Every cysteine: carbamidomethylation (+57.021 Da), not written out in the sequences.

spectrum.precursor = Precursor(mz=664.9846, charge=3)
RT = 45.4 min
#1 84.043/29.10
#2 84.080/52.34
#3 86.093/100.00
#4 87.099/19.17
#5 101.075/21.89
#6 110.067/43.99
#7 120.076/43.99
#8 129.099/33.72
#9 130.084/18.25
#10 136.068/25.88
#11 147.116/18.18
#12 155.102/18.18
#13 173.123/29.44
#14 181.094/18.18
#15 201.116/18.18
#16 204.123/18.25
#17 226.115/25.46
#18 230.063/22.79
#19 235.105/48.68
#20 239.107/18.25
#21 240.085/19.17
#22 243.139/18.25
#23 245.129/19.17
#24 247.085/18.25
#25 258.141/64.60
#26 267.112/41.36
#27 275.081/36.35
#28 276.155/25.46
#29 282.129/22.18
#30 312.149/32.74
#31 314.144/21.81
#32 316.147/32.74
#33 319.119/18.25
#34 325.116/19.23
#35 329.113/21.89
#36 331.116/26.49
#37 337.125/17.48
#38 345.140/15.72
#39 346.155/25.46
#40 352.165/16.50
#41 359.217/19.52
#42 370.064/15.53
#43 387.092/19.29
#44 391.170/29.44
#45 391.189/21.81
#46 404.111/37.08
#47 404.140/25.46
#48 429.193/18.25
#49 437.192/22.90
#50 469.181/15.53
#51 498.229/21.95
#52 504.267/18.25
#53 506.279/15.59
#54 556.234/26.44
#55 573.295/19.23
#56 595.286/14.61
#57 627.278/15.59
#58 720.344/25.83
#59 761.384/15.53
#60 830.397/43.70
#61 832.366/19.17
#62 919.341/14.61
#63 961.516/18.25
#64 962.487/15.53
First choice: CNEPSSPFLIQESLDEK
Confidence in the match: 99%
Not ruled out: none
Precursor mass error: +8.7 ppm
Intensity explained: 35%
Species: Helicobacter pylori
Measured neutral mass: 1991.932 Da
Explained peaks:
  147.116 y1
  276.155 y2
  391.189 y3
  504.267 y4
  720.344 y6
  961.516 y8
  275.081 b2
  404.111 b3
  919.341 b8
  129.099 y1-H2O
  130.084 y1-NH3
  258.141 y2-H2O
  573.295 y5-H2O
  352.165 y6-NH3++
  830.397 y7-H2O
  387.092 b3-NH3
  247.085 a2
  316.147 int SLD
  345.140 int QES
  84.043 E-H2O immonium
  84.080 K-NH3 immonium

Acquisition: Experimental condition: organism: Helicobacter pylori. Cleavage enzyme: trypsin.